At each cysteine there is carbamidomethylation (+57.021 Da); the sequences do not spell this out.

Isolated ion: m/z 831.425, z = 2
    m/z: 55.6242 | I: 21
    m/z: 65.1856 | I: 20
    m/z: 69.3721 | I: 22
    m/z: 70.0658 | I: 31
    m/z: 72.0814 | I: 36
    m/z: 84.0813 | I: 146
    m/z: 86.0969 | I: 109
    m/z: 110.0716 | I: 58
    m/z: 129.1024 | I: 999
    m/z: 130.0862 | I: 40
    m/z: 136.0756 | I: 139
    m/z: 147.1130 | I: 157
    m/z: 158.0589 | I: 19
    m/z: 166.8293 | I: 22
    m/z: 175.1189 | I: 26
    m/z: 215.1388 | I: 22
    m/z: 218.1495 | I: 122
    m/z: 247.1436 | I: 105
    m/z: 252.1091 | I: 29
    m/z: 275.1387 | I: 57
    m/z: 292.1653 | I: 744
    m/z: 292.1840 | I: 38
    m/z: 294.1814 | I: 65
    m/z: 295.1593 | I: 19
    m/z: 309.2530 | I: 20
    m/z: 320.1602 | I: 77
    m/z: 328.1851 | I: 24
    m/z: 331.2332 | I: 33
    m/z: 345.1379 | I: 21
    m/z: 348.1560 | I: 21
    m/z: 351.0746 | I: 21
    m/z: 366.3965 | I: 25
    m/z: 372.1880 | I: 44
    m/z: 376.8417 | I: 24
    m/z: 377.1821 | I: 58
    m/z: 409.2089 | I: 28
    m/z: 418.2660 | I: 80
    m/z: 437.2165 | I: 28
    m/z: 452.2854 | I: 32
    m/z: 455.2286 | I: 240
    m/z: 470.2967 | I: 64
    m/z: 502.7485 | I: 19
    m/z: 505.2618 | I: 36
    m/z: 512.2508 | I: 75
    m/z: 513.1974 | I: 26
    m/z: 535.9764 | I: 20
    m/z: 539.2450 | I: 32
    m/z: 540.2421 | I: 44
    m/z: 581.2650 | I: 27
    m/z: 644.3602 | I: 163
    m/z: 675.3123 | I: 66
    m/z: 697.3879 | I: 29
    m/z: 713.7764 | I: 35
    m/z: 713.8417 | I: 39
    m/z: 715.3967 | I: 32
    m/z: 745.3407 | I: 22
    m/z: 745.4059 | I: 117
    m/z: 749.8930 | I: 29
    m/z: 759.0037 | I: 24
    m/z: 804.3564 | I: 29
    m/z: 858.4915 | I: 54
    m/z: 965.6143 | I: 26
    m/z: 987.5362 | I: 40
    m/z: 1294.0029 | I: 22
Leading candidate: YKYGYEITPESLAK, 99%
Calculated monoisotopic mass: 1660.8348 Da | Backbone bonds with an ion: 12 of 13 | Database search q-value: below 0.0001 | Organism: Cryptococcus neoformans | Precursor neutral mass: 1660.835 Da | Residues the ladder does not order: P9-E10
Fragment assignments: 147.1130 y1; 218.1495 y2; 331.2332 y3; 418.2660 y4; 644.3602 y6; 745.4059 y7; 858.4915 y8; 987.5362 y9; 749.8930 y13++; 292.1653 b2; 455.2286 b3; 512.2508 b4; 675.3123 b5; 804.3564 b6; 129.1024 y1-H2O; 130.0862 y1-NH3; 275.1387 b2-NH3; 437.2165 b3-H2O; 713.8417 b12-H2O++; 215.1388 internal IT; 513.1974 internal YGYE; 70.0658 immonium P; 84.0813 immonium K-NH3; 86.0969 immonium L/I; 136.0756 immonium Y

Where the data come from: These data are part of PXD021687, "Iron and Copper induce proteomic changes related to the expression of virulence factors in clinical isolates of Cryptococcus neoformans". This sample is of Cryptococcus neoformans VNI origin. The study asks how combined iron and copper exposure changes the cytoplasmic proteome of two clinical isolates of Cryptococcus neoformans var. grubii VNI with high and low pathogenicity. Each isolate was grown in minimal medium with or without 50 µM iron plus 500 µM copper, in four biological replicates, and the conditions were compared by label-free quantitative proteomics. Cells were broken by bead beating in lysis buffer and the cytoplasmic extract was cleaned on a concentrator gel. Proteins were reduced, alkylated and digested in-gel with trypsin. Label-free nanoLC-MS/MS was run on an EASY-nLC1000 with a Q Exactive HF. Sample conditions: strain: clinical isolate 2807 (VNI); material: cytoplasmic protein extract of yeast cells; medium: minimal medium. Digestion was done with trypsin. The peptides were measured on Q Exactive HF.